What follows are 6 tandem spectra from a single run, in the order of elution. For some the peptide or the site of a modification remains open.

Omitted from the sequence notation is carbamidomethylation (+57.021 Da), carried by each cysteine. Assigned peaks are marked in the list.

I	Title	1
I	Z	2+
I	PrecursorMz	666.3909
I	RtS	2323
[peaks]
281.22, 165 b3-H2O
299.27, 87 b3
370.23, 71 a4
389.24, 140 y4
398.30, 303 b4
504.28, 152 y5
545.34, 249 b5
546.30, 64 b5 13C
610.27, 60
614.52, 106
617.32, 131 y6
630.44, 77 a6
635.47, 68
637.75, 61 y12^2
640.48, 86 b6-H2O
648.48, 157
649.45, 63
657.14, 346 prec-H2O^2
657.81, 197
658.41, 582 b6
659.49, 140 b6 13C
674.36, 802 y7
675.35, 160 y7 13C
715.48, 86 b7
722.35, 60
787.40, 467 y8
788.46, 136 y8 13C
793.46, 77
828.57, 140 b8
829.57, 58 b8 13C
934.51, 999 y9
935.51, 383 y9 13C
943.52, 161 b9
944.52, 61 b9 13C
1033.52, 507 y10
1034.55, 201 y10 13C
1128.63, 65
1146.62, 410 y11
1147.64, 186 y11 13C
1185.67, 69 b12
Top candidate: GKLVFLGLDNAGK
Estimated probability: 0.99
Modifications: none
Error: +4.8 ppm
Intensity explained: 90%
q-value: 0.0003

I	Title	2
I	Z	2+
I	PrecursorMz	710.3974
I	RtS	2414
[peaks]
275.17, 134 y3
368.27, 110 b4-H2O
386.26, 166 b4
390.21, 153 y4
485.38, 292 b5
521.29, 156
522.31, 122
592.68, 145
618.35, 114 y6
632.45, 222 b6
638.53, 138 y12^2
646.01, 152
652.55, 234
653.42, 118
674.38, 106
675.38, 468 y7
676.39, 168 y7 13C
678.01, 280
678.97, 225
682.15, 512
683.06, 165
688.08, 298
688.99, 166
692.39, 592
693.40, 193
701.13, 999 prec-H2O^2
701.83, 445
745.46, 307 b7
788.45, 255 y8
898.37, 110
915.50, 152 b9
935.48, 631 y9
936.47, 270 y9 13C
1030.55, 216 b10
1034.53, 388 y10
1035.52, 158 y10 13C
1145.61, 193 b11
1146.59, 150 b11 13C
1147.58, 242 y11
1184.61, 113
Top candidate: SGKLVFLGLDN(+0.98)AGK
Estimated probability: 0.99
Modifications: deamidation on N11
Error: +2.3 ppm
Intensity explained: 59%
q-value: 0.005

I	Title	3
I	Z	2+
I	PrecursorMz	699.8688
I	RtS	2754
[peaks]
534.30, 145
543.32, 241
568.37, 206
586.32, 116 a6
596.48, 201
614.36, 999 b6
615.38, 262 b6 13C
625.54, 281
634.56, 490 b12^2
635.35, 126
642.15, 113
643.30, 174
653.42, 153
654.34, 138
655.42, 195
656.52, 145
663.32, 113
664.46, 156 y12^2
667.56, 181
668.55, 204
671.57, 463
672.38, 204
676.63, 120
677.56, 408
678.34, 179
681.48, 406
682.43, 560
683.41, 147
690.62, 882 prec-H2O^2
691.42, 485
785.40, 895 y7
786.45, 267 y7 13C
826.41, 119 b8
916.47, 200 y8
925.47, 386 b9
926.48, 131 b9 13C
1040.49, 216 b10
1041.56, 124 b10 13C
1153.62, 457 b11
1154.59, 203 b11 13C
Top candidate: APKVSMPDVDLNL
Estimated probability: 0.99
Modifications: none
Error: +0.4 ppm
Intensity explained: 51%
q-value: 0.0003

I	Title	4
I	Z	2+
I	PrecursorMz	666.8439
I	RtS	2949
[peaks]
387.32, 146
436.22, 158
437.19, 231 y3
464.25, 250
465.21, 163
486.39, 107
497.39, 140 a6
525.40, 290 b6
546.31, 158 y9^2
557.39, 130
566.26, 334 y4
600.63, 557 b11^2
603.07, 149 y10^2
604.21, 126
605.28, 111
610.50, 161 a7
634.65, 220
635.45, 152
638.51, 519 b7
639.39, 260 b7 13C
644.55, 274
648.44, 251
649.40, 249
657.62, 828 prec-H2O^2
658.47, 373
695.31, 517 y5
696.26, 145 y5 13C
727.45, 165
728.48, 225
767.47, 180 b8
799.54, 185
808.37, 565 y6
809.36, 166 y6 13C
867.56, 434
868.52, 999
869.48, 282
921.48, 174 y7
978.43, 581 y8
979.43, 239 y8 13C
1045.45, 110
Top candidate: AGLLGLLEEM(+15.99)RD
Estimated probability: 0.99
Modifications: oxidation on M10
Error: -1.7 ppm
Intensity explained: 55%
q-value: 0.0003

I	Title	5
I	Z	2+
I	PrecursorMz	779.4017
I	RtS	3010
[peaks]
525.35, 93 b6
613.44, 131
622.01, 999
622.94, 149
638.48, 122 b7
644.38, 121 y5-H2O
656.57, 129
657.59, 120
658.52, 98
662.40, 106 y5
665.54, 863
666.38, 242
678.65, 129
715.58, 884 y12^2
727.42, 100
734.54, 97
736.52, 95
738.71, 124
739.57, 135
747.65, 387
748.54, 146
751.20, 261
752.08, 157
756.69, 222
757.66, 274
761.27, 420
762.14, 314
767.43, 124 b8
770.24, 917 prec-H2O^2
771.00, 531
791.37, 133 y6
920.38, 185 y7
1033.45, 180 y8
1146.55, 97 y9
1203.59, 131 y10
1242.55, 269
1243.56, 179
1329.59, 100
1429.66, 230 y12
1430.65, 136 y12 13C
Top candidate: AGLLGLLEEM(+15.99)RDD(-18.01)K
Estimated probability: 0.50
Other candidates: AGLLGLLEEM(+15.99)RD(-18.01)DK (confidence 0.30); AGLLGLLEE(-18.01)M(+15.99)RDDK (confidence 0.10); something else (confidence 0.10)
Too few site-determining ions to place the modification firmly.

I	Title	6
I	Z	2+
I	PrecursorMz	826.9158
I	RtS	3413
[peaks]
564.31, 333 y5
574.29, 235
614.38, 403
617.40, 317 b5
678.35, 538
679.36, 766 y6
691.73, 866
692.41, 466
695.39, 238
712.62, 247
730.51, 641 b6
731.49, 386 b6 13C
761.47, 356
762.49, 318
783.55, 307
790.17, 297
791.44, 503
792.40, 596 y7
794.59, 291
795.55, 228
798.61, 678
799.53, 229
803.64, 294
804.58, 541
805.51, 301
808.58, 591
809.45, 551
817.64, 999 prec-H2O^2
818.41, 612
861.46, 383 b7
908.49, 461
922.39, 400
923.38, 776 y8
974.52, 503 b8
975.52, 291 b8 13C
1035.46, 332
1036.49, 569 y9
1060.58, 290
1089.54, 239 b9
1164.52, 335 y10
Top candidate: LDFLQLMIDSQN(+0.98)SK
Estimated probability: 0.80
Other candidates: LDFLQLMIDSQ(+0.98)NSK (confidence 0.15)
Too few site-determining ions to place the modification firmly.

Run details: Synthetic tryptic peptide pools, 1 h LC gradient, Orbitrap Fusion Lumos, DDA with HCD, ion trap CID, ETD fragmentation methods. The method of fragmentation was CID. Fragments were measured at unit resolution, so match them within 0.5 m/z. Source: synthetic peptides.